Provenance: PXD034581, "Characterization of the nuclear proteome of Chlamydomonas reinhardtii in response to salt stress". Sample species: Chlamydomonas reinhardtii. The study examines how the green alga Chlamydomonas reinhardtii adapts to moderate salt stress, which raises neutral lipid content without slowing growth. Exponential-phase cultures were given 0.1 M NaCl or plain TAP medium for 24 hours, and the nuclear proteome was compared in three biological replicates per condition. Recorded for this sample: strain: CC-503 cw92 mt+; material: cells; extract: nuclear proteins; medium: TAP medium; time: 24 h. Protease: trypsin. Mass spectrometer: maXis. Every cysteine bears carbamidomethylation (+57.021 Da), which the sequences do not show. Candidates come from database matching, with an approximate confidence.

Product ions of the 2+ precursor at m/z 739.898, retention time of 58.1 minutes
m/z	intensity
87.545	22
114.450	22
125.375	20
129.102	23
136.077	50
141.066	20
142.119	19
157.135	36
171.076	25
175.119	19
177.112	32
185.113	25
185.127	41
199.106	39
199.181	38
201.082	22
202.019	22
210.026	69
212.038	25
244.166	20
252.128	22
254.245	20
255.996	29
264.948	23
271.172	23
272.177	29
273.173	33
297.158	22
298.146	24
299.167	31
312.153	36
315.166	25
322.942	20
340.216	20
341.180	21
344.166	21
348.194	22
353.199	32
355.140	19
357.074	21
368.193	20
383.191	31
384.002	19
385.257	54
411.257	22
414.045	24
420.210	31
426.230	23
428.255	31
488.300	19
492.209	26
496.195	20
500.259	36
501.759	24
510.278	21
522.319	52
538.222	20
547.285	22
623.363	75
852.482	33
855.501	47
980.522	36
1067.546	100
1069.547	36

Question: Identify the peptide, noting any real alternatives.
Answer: ALNLSELDTHLPR
Probability: 99%

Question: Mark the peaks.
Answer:
175.119 → y1
385.257 → y3
522.319 → y4
623.363 → y5
980.522 → y8
1067.546 → y9
185.127 → b2
299.167 → b3
157.135 → a2
271.172 → a3
297.158 → int NLS-H2O
315.166 → int NLS

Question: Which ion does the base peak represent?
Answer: m/z 1067.546: y9, the last 9 residues (SELDTHLPR), charge 1+.

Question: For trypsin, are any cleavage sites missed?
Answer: There are none.